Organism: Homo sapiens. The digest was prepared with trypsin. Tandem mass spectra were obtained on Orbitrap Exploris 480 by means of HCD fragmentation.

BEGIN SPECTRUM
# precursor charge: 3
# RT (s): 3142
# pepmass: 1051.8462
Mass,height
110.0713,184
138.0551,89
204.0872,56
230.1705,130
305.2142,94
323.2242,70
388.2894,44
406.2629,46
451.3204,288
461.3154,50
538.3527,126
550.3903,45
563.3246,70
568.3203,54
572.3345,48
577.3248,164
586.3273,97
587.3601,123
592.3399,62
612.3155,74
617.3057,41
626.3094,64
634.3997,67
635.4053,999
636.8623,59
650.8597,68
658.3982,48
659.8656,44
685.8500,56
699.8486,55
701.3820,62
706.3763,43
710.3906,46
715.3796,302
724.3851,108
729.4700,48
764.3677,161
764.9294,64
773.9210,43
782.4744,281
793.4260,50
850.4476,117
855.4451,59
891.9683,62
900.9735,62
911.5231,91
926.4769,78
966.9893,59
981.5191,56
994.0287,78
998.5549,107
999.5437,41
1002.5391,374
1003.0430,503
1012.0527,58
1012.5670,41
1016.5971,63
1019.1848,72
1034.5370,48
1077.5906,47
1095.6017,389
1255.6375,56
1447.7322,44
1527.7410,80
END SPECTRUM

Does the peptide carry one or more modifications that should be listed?
Yes. Present: a TMTpro tag on the N-terminus, phosphorylation on S3, carbamidomethylation on C16 and a TMTpro tag on K23.

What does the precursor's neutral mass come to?
3152.517 Da [(m/z − 1.00728) × 3].

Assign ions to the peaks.
m/z 110.0713: imm. H
m/z 305.2142: cleaved tag
m/z 451.3204: y1
m/z 461.3154: b1
m/z 538.3527: y2
m/z 577.3248: b9-98^2+
m/z 587.3601: b3-98
m/z 617.3057: b9-18^2+
m/z 626.3094: b9^2+
m/z 635.4053: y3
m/z 650.8597: b10-98^2+
m/z 658.3982: b4-98
m/z 699.8486: b10^2+
m/z 715.3796: b11-98^2+
m/z 764.3677: b11^2+
m/z 782.4744: y4
m/z 793.4260: b13-98^2+
m/z 850.4476: b14-98^2+
m/z 855.4451: b5
m/z 900.9735: b15-98^2+
m/z 911.5231: y5
m/z 926.4769: b6
m/z 981.5191: y6-17
m/z 998.5549: y6
m/z 1019.1848: prec-98^3+
m/z 1077.5906: y7-18
m/z 1095.6017: y7
m/z 1255.6375: y8
m/z 1527.7410: b11

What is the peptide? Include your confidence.
* [TMTpro]-RGS[Phospho]AVATSHFEVGNTC[Carbamidomethyl]PSEFPSK[TMTpro] (confidence 95%)

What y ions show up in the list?
y1, y2, y3, y4, y5, y6, y7 and y8.

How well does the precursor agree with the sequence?
The computed m/z is 1051.8489; the error is therefore -2.5 ppm.